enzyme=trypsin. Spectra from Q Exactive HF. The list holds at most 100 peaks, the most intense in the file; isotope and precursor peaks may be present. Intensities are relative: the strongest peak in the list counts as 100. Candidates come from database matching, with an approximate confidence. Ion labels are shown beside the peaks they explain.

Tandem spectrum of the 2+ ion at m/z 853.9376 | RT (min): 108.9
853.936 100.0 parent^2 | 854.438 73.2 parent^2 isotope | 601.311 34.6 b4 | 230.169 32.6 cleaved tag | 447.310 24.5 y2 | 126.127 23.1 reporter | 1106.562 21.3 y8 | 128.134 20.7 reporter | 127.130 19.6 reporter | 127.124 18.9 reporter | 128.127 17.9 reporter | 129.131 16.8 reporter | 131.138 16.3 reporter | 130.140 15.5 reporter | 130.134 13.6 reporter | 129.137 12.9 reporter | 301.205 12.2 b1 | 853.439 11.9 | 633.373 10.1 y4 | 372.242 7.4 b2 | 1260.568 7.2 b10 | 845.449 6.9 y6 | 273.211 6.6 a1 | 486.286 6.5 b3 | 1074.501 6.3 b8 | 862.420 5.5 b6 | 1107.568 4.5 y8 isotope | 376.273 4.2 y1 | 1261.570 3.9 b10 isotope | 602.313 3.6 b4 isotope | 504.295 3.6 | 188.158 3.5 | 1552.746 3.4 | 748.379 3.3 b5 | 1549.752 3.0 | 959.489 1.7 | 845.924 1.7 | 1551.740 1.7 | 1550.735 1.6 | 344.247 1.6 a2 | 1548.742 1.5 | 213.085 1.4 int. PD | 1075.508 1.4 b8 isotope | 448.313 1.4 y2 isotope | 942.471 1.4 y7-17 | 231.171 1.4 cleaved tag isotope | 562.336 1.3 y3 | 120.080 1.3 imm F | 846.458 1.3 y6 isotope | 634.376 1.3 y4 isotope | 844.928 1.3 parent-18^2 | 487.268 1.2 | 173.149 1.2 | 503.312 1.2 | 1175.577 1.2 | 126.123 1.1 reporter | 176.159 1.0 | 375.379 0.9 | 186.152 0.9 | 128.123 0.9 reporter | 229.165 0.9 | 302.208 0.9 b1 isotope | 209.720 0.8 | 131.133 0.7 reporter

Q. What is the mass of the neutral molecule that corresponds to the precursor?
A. Taking the proton mass 1.00728 off the m/z and then multiplying by 2 gives 1705.861 Da.

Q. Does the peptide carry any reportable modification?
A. Yes, the peptide bears a TMT 6/10/11-plex tag on the N-terminus and a TMT 6/10/11-plex tag on K12.

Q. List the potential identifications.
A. {"[TMT6plex]-AANDFNPDADAK[TMT6plex]": "99%"}

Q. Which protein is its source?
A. Annexin A6 (Anxa6, P14824, Mus musculus), residues 359 to 370 (not unique: other genes encoding it, 3).